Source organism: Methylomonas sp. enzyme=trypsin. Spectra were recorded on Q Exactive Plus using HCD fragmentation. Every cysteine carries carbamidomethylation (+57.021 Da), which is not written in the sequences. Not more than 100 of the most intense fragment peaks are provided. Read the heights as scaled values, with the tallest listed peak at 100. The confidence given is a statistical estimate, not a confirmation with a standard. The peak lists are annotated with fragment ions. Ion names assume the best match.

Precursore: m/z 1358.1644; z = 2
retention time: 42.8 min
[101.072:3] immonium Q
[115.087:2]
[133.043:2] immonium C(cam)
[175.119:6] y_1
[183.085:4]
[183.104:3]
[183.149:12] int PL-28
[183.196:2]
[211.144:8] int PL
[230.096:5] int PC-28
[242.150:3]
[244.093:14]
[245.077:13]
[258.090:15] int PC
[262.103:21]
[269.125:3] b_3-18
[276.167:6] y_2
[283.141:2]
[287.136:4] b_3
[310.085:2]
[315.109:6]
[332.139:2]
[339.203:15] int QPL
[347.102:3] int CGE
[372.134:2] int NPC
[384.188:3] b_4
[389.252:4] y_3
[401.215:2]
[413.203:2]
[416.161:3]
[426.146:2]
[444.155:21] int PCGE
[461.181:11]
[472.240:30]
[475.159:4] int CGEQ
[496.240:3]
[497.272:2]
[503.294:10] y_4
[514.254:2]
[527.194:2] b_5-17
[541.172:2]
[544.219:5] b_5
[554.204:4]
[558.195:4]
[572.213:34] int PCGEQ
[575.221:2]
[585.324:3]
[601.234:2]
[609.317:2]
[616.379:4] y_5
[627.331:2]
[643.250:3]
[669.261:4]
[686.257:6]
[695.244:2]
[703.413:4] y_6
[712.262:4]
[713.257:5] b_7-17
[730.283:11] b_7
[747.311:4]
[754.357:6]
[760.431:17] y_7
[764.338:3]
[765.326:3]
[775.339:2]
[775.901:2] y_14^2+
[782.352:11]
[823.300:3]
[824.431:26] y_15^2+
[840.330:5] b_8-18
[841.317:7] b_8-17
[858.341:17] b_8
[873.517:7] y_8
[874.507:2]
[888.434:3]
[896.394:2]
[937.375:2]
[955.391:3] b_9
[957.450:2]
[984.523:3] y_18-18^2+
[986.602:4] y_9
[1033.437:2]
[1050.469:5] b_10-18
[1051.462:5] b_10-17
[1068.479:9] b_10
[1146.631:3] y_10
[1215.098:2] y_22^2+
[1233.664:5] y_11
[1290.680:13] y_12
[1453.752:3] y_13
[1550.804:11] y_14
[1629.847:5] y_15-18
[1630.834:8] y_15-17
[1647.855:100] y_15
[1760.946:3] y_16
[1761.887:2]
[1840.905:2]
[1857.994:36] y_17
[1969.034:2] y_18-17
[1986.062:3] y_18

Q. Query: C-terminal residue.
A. R = arginine.

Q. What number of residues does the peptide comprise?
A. 25 residues in total.

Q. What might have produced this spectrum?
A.
  ATNPCGEQPLPPYGSCLLGSINLTR: very strong

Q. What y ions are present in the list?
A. y1, y2, y3, y4, y5, y6, y7, y8, y9, y10, y11, y12, y13, y14, y15, y16, y17, y18 and y22.

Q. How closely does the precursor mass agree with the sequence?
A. m/z (calc) = 1358.1651; error = -0.5 ppm.

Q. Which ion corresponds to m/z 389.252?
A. The ion y_3 accounts for m/z 389.252: the last 3 residues (LTR), charge 1+.

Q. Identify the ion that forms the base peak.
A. It is y_15 at m/z 1647.855: the last 15 residues (PPYGSCLLGSINLTR), charge 1+.